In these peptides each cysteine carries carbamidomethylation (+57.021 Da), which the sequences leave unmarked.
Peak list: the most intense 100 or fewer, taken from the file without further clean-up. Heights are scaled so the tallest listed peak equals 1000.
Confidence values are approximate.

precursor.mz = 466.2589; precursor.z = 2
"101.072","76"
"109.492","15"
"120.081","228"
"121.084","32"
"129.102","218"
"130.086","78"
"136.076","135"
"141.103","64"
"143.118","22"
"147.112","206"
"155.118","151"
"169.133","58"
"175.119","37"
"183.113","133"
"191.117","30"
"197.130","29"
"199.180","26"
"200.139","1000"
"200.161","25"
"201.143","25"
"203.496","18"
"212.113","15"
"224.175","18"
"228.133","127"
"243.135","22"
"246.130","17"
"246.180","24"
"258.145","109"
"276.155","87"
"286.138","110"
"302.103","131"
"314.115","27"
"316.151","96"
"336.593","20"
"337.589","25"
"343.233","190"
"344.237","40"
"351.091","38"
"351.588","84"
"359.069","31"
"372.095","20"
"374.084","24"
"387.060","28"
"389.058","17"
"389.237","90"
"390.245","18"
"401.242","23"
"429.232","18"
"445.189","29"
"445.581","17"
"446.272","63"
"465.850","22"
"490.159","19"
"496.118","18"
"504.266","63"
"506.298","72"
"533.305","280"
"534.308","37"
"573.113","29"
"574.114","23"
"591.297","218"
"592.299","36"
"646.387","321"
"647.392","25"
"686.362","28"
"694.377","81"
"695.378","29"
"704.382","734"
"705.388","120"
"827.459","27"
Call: NILSDLEK
Confidence: very high
Modifications: none; Chemical formula: C40H70N10O15; Theoretical neutral mass: 930.5022 Da; Precursor mass error: +1.1 ppm; Intensity explained: 52%; Bond coverage: 6 of 7; Precursor neutral mass: 930.503 Da; Residues the ladder does not order: N1-I2
Annotated peaks:
147.112 → y(1)
276.155 → y(2)
389.237 → y(3)
504.266 → y(4)
591.297 → y(5)
704.382 → y(6)
228.133 → b(2)
129.102 → y(1)-H2O
130.086 → y(1)-NH3
258.145 → y(2)-H2O
200.139 → a(2)
243.135 → int LE
316.151 → int LSD
429.232 → int ILSD
445.189 → int SDLE
201.143 → a(2) iso1
592.299 → y(5) iso1
705.388 → y(6) iso1

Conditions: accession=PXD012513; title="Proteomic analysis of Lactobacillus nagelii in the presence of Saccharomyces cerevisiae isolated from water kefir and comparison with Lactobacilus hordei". Sample details: organism: Liquorilactobacillus hordei; strain: TMW 1.1822; material: whole culture cells; treatment: none (single culture); time: 10 hour; medium: water kefir medium. Enzyme used for proteolysis: trypsin. Data were collected with HCD fragmentation on Q Exactive HF.